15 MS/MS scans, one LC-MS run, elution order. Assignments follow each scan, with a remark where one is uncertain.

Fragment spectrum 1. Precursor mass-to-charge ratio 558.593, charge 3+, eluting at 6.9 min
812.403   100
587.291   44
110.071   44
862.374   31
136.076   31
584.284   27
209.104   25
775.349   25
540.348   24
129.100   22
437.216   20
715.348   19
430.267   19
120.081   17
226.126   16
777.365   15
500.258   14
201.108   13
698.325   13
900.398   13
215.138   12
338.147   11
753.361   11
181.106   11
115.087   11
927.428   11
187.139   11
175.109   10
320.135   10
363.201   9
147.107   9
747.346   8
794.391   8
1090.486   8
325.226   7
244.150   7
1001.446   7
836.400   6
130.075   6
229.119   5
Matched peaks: immonium H (110.071), immonium F (120.081), immonium Y (136.076), b2 (209.104), internal EV (229.119), b3-H2O (320.135), b3 (338.147), y3 (363.201), b4 (437.216), y4 (500.258), b5 (584.284), y5 (587.291), y6-NH3 (698.325), y6 (715.348), b6 (747.346), y7-H2O (794.391), y7 (812.403), b7 (862.374), y8 (927.428), y9 (1090.486)
Proposed peptides:
#1 HAEVFYDPQSHTSR [0.99]
Formula: C73H104N22O24
Matched intensity: 64%
Backbone bonds with an ion: 10 of 13
Neutral mass: 1672.757 Da
Order taken from the database: H1-A2, T12-R14

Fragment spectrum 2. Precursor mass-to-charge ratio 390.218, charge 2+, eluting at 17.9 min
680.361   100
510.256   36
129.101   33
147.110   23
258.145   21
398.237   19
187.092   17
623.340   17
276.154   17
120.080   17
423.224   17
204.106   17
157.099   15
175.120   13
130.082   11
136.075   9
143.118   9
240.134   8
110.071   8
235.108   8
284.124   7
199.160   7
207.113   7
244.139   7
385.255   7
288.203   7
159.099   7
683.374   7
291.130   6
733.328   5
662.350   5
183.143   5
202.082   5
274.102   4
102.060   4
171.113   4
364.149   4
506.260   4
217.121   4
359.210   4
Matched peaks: immonium F (120.080), a2 (129.101), internal GL-CO (143.118), b2 (157.099), internal GL (171.113), internal SF-CO (207.113), internal SF (235.108), y2-H2O (258.145), y2 (276.154), internal SFE (364.149), y3 (423.224), y4 (510.256), y5 (623.340), y6-H2O (662.350), y6 (680.361)
Proposed peptides:
#1 VGLSFEK [0.99]
Formula: C36H58N8O11
Matched intensity: 59%
Backbone bonds with an ion: 5 of 6
Neutral mass: 778.421 Da
Order taken from the database: E6-K7

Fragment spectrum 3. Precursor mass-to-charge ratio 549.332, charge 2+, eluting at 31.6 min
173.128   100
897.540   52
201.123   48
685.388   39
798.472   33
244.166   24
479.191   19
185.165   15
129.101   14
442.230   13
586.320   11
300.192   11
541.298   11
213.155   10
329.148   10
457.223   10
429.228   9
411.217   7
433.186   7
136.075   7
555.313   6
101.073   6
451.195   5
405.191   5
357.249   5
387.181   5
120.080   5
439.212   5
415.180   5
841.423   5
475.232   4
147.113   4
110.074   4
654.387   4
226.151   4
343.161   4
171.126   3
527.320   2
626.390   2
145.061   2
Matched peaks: y1-H2O (129.101), y1 (147.113), a2 (173.128), b2 (201.123), y2 (244.166), b3 (300.192), internal VND (329.148), internal NDL (343.161), y3 (357.249), internal IVND (442.230), y5 (586.320), b6 (626.390), y6 (685.388), y7 (798.472), y8 (897.540)
Proposed peptides:
#1 TVVIVNDLPK [0.99]
Formula: C50H88N12O15
Matched intensity: 69%
Backbone bonds with an ion: 8 of 9
Neutral mass: 1096.649 Da
Order taken from the database: T1-V2

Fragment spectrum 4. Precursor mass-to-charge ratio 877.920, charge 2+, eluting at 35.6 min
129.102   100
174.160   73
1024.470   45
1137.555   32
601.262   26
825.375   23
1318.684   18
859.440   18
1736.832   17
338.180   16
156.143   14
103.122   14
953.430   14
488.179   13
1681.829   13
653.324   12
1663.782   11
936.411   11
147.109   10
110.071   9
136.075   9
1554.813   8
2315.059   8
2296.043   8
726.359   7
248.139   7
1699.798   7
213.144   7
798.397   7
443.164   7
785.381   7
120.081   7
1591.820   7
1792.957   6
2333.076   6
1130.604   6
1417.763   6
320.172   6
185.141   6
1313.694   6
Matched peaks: immonium F (120.081), y1-H2O (129.102), immonium Y (136.075), a2 (248.139), b4-NH3 (488.179), b5-NH3 (601.262), y6 (653.324), b7-NH3 (785.381), y8 (825.375), y9-NH3 (936.411), y9 (953.430), y10 (1024.470), y11 (1137.555)
Proposed peptides:
#1 QFDNLLAQGDYSNAAK [0.90]
Formula: C76H115N21O27
Matched intensity: 48%
Backbone bonds with an ion: 5 of 15
Neutral mass: 1753.825 Da
Order taken from the database: Q1-L5, G9-D10, Y11-K16

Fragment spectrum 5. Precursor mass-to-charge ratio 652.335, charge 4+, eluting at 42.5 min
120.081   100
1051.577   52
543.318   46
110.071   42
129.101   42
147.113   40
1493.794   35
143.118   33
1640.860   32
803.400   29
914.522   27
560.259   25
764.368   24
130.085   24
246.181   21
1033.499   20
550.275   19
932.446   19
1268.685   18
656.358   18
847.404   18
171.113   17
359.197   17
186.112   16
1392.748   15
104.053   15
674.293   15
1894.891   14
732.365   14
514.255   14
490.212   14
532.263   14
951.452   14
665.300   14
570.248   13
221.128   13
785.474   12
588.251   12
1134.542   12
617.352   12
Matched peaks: immonium H (110.071), immonium F (120.081), y1-H2O (129.101), y1-NH3 (130.085), a2 (143.118), y1 (147.113), b2 (171.113), y2 (246.181), b6-H2O (532.263), b6 (550.275), b8 (764.368), y7 (785.474), b9-H2O (847.404), y8 (914.522), y9 (1051.577), y12 (1392.748), y13 (1493.794), y14 (1640.860)
Proposed peptides:
#1 VANAHGVDTTFTNNLHEELPSLVK [0.90]
Formula: C114H180N32O38
Matched intensity: 60%
Backbone bonds with an ion: 11 of 23
Neutral mass: 2605.311 Da
Order taken from the database: V1-A2, N3-G6, V7-D8, N13-L15, E18-L22
Likely co-fragmented peptide: MPFNPSFTTEADFHVSK, charge 3, m/z 652.30; its peaks: b4 (490.212), b6 (674.293), y6 (732.365), y7 (803.400), y8 (932.446), y9 (1033.499), y10 (1134.542)

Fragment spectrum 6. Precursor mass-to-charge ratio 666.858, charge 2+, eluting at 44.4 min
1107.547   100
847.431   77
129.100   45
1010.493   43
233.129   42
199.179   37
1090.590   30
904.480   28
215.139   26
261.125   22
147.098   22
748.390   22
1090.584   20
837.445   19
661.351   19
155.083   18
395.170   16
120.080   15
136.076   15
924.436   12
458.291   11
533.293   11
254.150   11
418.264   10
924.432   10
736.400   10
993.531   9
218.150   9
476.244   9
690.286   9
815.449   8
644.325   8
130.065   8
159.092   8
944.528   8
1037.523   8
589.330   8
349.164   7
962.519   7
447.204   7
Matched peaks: immonium F (120.080), a2 (215.139), y4 (476.244), y5 (589.330), y6 (736.400), y7 (837.445), y9 (993.531), y10 (1090.590)
Proposed peptides:
#1 ELPGVTFLSNKQ [0.90]
Formula: C60H97N15O19
Matched intensity: 16%
Backbone bonds with an ion: 6 of 11
Neutral mass: 1331.701 Da
Order taken from the database: E1-L2, G4-V5, S9-Q12
Likely co-fragmented peptide: LLPYWQDSIAK, charge 2, m/z 667.36; its peaks: y2 (218.150), y4 (418.264), y5 (533.293), y6 (661.351), y7 (847.431), y8 (1010.493), y9 (1107.547)

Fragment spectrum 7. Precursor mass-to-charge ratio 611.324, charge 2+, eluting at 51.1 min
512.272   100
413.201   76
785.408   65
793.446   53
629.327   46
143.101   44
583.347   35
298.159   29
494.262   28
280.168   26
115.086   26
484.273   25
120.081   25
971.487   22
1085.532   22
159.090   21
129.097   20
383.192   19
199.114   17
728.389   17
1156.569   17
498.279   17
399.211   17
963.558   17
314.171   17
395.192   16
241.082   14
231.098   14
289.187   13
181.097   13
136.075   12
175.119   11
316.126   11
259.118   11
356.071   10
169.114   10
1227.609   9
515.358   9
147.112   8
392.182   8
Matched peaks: immonium Y (136.075), y1 (147.112), a2 (231.098), b2-H2O (241.082), y3 (289.187), y5 (515.358), y7 (793.446), y9 (963.558)
Proposed peptides:
#1 EEGIYDLLAAK [0.90]
Formula: C55H88N12O19
Matched intensity: 14%
Backbone bonds with an ion: 5 of 10
Neutral mass: 1220.633 Da
Order taken from the database: G3-I4, Y5-D6
Likely co-fragmented peptide: AANDSFAANWGVMVSHR, charge 3, m/z 611.62; its peaks: y1 (175.119), y3 (399.211), y4 (498.279), y6 (728.389), y7 (785.408), y8 (971.487), y9 (1085.532), y10 (1156.569), y11 (1227.609)

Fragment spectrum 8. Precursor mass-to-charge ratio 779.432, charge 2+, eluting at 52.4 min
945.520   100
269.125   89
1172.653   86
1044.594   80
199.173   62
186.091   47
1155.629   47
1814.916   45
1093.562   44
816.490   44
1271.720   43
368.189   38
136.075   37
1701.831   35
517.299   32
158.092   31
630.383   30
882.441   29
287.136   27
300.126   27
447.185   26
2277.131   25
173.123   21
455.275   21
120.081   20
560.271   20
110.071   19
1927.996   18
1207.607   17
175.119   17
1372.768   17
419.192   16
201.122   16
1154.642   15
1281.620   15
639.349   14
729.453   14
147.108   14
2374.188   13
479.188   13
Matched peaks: a2 (158.092), internal TV (201.122), b3-H2O (269.125), b3 (287.136), b4-H2O (368.189), y4 (517.299), y5 (630.383), y6 (729.453), y7 (816.490), y8 (945.520), y9 (1044.594), y10-H2O (1154.642), y10-NH3 (1155.629), y10 (1172.653), y11 (1271.720), y12 (1372.768)
Proposed peptides:
#1 NATVQVESVIEQLK [0.90]
Formula: C67H116N18O24
Matched intensity: 54%
Backbone bonds with an ion: 9 of 13
Neutral mass: 1556.849 Da
Order taken from the database: N1-A2, E11-K14

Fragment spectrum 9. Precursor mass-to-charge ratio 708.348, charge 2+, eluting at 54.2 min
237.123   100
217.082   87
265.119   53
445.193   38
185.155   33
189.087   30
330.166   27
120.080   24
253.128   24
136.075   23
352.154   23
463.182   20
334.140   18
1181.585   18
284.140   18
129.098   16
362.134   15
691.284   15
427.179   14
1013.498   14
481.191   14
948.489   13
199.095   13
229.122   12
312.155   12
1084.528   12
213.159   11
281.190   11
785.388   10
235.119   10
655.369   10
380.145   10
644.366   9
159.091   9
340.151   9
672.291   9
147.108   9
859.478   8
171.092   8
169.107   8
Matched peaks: immonium F (120.080), y6 (672.291), y7 (785.388), y9 (1013.498), y10 (1084.528), y11 (1181.585)
Proposed peptides:
#1 FSPADIIM(ox)FSGSK [0.90]
Formula: C64H98N14O20S
Matched intensity: 11%
Backbone bonds with an ion: 5 of 12
Neutral mass: 1414.681 Da
Order taken from the database: F1-S2, D5-I6, M8-K13

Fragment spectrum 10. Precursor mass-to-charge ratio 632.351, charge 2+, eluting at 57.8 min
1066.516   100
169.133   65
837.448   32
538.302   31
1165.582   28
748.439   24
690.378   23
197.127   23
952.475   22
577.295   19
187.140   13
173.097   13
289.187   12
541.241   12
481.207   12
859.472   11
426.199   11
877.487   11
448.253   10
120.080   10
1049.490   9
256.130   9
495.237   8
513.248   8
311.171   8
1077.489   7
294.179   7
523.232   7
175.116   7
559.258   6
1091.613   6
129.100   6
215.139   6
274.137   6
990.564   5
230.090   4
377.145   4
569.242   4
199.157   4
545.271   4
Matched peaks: immonium F (120.080), b3-H2O (256.130), b3 (274.137), y2 (294.179), y4 (538.302), y6 (748.439), y7-H2O (859.472), y7 (877.487), y8 (990.564), y9 (1091.613)
Proposed peptides:
#1 TATIEPLPFFK [0.99]
Formula: C62H94N12O16
Matched intensity: 20%
Backbone bonds with an ion: 6 of 10
Neutral mass: 1262.687 Da
Order taken from the database: T1-A2, P6-L7, P8-F9, F10-K11

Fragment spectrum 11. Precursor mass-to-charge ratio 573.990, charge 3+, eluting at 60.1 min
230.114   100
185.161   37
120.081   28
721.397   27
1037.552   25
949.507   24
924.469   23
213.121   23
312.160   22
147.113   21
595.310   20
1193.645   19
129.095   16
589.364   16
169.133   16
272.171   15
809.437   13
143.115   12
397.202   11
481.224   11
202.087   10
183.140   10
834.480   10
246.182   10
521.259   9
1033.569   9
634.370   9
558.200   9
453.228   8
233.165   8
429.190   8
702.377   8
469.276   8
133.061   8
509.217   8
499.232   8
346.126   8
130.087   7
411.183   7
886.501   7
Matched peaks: y2 (272.171), y4 (595.310), y6 (809.437), y7 (924.469), y8 (1037.552), y10 (1193.645)
Proposed peptides:
#1 IVNSLGVLDTIWHPR [0.45]
#2 LVNSLGVLDTIWHPR [0.45]
Leucine and isoleucine cannot be told apart here.
Neutral mass: 1718.948 Da

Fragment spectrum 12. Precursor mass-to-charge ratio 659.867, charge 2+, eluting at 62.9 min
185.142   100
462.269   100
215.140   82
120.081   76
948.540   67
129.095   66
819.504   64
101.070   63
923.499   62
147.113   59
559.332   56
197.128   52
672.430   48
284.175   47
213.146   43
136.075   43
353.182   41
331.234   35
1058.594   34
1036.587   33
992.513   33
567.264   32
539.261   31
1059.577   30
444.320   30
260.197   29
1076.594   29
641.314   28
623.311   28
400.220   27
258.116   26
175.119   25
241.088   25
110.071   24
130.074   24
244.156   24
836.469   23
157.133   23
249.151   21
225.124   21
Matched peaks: immonium Q (101.070), immonium F (120.081), y1 (147.113), a2 (215.140), b2-H2O (225.124), y2 (260.197), y3 (331.234), b3-H2O (353.182), y4 (444.320), y6 (672.430), y7 (819.504), y8 (948.540), y9-H2O (1058.594), y9-NH3 (1059.577), y9 (1076.594)
Proposed peptides:
#1 ELQEFLDLAIK [0.99]
Formula: C61H99N13O19
Matched intensity: 42%
Backbone bonds with an ion: 8 of 10
Neutral mass: 1317.719 Da
Order taken from the database: E1-L2, L6-D7

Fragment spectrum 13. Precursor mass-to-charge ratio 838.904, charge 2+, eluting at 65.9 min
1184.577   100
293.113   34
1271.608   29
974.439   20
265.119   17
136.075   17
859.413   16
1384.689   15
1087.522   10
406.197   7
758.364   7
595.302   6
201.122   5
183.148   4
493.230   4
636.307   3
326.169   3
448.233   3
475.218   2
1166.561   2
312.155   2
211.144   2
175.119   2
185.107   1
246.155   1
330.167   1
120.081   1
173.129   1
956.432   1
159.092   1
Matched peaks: immonium F (120.081), immonium Y (136.075), internal LS-CO (173.129), y1 (175.119), internal PL-CO (183.148), internal LS (201.122), internal PL (211.144), y2 (246.155), a2 (265.119), b2 (293.113), internal ELS-H2O (312.155), internal PLD (326.169), internal ELS (330.167), b3 (406.197), y4 (448.233), b4-H2O (475.218), b4 (493.230), y5 (595.302), y11 2+ (636.307), y6 (758.364), y7 (859.413), y8-H2O (956.432), y8 (974.439), y9 (1087.522), y10-H2O (1166.561), y10 (1184.577), y11 (1271.608), y12 (1384.689)
Proposed peptides:
#1 YELSPLDTYFAMAR [0.99]
Formula: C77H113N17O23S
Matched intensity: 99%
Backbone bonds with an ion: 11 of 13
Neutral mass: 1675.793 Da
Order taken from the database: Y1-E2, A11-M12

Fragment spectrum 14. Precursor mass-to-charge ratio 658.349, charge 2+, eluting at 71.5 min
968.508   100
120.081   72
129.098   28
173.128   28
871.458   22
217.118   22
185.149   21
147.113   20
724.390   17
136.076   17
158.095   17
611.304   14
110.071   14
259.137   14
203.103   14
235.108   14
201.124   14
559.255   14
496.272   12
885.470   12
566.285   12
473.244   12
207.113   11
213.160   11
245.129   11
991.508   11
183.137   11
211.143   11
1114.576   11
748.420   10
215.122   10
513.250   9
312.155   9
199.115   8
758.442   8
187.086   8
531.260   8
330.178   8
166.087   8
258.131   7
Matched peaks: immonium F (120.081), immonium Y (136.076), y1 (147.113), internal SL-CO (173.128), internal SL (201.124), a2 (207.113), internal LP (211.143), b2 (235.108), internal PF (245.129), b3-H2O (330.178), y4 (496.272), y5 (611.304), y6 (724.390), y7 (871.458), y8 (968.508)
Proposed peptides:
#1 FSLPFLDVSYK [0.99]
Formula: C65H94N12O17
Matched intensity: 55%
Backbone bonds with an ion: 7 of 10
Neutral mass: 1314.683 Da
Order taken from the database: F1-S2, V8-Y10

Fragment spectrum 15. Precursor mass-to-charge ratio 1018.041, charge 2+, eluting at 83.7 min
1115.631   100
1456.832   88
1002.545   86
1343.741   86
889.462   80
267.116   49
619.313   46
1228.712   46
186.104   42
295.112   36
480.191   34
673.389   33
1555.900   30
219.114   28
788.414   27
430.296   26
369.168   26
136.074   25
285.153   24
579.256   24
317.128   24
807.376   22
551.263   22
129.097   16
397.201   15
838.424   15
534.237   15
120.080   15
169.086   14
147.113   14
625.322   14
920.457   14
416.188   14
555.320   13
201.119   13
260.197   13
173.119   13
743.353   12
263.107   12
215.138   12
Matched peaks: immonium Y (136.074), y1 (147.113), internal LT (215.138), y2 (260.197), a2 (267.116), internal GQV (285.153), b2 (295.112), internal MGQ (317.128), b4 (480.191), a5 (551.263), b5 (579.256), y6 (673.389), y7 (788.414), b7 (807.376), y8 (889.462), b8 (920.457), y9 (1002.545), y10 (1115.631), y11 (1228.712), y12 (1343.741), y13 (1456.832), y14 (1555.900)
Proposed peptides:
#1 YMGQVLDILLTDNEGIIK [0.99]
Formula: C91H151N21O29S
Matched intensity: 72%
Backbone bonds with an ion: 12 of 17
Neutral mass: 2034.067 Da
Order taken from the database: Y1-M2, G3-Q4, N13-I16

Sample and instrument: For digestion, trypsin was used.